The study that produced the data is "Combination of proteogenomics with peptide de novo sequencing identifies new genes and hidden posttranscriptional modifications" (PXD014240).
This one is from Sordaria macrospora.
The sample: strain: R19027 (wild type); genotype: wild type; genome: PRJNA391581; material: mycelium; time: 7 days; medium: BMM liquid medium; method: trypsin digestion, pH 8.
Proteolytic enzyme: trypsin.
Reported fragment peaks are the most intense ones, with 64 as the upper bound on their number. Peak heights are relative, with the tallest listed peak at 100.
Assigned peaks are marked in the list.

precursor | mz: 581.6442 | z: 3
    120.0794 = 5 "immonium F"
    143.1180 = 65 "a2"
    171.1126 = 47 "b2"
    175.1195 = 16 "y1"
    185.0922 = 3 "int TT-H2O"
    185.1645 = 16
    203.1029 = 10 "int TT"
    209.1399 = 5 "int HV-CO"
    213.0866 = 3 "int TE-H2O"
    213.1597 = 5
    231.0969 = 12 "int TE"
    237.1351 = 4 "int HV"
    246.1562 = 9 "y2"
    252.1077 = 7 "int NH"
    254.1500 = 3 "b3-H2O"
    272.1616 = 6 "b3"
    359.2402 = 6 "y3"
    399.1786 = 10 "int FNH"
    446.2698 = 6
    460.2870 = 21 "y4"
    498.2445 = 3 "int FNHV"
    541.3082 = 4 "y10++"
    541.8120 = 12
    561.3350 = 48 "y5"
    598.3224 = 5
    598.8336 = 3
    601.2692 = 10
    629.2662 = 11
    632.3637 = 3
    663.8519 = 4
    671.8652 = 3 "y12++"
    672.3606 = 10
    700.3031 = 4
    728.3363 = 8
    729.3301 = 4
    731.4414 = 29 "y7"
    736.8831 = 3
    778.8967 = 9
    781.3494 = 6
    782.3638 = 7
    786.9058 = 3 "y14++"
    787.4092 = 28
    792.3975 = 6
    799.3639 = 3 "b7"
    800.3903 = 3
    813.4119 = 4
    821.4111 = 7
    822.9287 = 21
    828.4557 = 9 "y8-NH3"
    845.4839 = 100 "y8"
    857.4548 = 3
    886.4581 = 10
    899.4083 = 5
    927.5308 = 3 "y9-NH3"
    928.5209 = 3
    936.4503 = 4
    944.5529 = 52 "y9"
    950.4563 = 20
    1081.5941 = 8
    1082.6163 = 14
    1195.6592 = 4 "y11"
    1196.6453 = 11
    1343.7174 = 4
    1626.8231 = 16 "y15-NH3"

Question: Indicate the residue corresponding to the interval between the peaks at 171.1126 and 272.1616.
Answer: The peaks are 101.0490 apart, matching threonine (T) with residue mass 101.0477.

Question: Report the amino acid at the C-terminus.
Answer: That is arginine (R).

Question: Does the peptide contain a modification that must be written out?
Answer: No, nothing to report.

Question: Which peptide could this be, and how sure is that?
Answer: VATEFNHVNGLTTIAR
Estimated confidence: firm
Also possible: none in contention

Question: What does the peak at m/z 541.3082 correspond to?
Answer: Identity of m/z 541.3082: y10++ - the last 10 residues (HVNGLTTIAR), charge 2+.

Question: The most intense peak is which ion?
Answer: The identity of the m/z 845.4839 peak is y8: the last 8 residues (NGLTTIAR), charge 1+.

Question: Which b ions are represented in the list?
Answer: b2, b3 and b7.